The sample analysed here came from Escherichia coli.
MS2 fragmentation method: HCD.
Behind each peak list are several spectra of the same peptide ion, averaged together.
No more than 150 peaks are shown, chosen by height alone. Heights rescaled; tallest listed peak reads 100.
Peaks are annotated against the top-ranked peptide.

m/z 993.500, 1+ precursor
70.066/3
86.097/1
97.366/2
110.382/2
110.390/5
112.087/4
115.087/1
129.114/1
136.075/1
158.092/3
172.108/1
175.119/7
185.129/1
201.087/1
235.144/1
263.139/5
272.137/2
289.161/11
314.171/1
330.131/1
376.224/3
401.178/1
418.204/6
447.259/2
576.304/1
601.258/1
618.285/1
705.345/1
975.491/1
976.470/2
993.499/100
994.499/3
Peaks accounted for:
175.119: y1 +R
289.161: y3 +GG
418.204: y4 +E
618.285: y6 +AE
263.139: b2 +VY
376.224: b3 +L
447.259: b4 +A
576.304: b5 +E
705.345: b6 +E
401.178: y4-NH3
601.258: y6-NH3
235.144: a2
975.491: precursor-H2O
976.470: precursor-NH3
993.499: precursor
185.129: internal-LA
201.087: internal-AE
314.171: internal-LAE
330.131: internal-AEE
86.097: imm. L/I
112.087: imm. R-NH3
129.114: imm. R
136.075: imm. Y
994.499: precursor 13C
Likeliest peptide: VYLAEEGGR (prob. 0.99)
Modified residues: none | Source protein: Protease 7 (ompT, P09169) | Organism: Escherichia coli | Stretches of unproven order: V1-Y2